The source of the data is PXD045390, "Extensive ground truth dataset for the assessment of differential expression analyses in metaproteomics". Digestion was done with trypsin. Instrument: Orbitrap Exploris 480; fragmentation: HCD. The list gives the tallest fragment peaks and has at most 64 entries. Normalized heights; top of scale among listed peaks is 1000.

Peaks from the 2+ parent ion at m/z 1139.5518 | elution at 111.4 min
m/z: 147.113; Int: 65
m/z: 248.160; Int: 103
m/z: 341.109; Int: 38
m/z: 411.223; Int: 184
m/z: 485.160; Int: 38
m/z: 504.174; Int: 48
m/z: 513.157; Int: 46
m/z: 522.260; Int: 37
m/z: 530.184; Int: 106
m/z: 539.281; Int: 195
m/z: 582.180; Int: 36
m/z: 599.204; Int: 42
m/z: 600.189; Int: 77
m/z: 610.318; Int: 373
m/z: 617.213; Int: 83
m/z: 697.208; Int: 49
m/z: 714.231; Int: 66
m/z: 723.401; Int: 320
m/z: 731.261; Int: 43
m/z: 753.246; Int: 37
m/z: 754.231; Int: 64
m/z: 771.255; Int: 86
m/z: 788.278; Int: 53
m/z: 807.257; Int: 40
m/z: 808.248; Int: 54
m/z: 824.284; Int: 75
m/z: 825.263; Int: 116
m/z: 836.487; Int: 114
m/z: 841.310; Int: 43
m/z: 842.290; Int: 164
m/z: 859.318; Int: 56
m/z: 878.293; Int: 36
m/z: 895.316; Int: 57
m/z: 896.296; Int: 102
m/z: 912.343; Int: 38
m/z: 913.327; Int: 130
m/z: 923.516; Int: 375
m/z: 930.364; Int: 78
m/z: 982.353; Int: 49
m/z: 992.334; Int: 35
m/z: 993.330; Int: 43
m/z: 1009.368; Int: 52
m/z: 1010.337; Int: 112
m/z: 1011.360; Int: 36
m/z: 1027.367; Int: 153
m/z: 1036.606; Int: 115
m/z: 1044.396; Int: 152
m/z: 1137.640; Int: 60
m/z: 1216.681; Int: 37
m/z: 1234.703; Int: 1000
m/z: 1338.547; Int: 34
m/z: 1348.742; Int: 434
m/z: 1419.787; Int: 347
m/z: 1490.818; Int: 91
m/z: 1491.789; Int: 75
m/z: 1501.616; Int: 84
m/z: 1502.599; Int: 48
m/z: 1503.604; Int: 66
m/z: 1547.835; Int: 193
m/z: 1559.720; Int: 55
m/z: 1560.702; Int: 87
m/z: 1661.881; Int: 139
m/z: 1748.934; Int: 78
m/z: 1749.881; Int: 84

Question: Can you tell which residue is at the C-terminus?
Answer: Lysine (K).

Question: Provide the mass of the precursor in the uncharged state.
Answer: 2277.089 Da = 2 × (m/z − 1.00728).

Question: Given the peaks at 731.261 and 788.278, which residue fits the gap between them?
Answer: The residue matching the gap of 57.017 is glycine (G), residue mass 57.021.

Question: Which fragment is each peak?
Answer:
1234.703,y(11)+
1348.742,y(12)+
923.516,y(8)+
610.318,y(5)+
1419.787,y(13)+
723.401,y(6)+
539.281,y(4)+
1547.835,y(15)+
411.223,y(3)+
842.290,b(9)-NH3+
1027.367,b(11)-NH3+
1044.396,b(11)+
1661.881,y(16)+
913.327,b(10)-NH3+
1036.606,y(9)+
836.487,y(7)+
530.184,b(5)+
248.160,y(2)+
1490.818,y(14)+
771.255,b(8)-NH3+
617.213,b(6)+
600.189,b(6)-NH3+
714.231,b(7)-NH3+
147.113,y(1)+
1137.640,y(10)+
859.318,b(9)+
788.278,b(8)+
513.157,b(5)-NH3+
841.310,b(9)-H2O+
731.261,b(7)+
599.204,b(6)-H2O+
912.343,b(10)-H2O+
522.260,y(4)-NH3+
1216.681,y(11)-H2O+
1338.547,b(14)-NH3+

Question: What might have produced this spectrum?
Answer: ADDNNSNGAANPTLSILAQYTK (0.99)

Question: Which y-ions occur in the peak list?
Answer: y1, y2, y3, y4, y5, y6, y7, y8, y9, y10, y11, y12, y13, y14, y15 and y16.

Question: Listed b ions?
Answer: b5, b6, b7, b8, b9 and b11.

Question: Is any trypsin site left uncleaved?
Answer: No, none.